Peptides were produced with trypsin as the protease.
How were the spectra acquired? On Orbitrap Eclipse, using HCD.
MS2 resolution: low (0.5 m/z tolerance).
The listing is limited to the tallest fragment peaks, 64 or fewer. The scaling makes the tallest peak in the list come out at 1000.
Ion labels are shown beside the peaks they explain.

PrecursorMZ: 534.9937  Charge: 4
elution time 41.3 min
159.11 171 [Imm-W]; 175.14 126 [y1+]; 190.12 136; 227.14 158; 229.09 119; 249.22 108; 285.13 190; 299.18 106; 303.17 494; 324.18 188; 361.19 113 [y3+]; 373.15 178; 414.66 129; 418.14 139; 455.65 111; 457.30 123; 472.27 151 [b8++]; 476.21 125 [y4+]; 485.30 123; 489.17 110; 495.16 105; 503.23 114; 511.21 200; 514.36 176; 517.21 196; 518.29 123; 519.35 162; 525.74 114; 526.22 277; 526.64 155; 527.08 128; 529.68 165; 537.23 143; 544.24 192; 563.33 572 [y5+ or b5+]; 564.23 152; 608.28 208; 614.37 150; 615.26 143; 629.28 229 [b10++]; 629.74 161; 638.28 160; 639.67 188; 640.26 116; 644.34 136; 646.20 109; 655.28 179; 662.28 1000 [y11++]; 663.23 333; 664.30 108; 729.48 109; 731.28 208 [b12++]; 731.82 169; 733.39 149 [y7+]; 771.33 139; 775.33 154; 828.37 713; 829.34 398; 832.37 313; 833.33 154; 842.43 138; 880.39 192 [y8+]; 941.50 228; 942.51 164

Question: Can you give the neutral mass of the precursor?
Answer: Taking the proton mass 1.00728 off the m/z and then multiplying by 4 gives 2135.946 Da.

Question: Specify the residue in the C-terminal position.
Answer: R (arginine).

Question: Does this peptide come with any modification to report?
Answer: Yes, report oxidation on M11.

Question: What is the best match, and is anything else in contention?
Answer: RGDYADHQQWM[+15.9949]GLSDSVR
Estimated confidence: almost certain, 99%

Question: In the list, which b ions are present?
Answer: b8, b10 and b12.

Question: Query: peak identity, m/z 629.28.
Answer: m/z 629.28 represents b10++, namely the first 10 residues (RGDYADHQQW), charge 2+.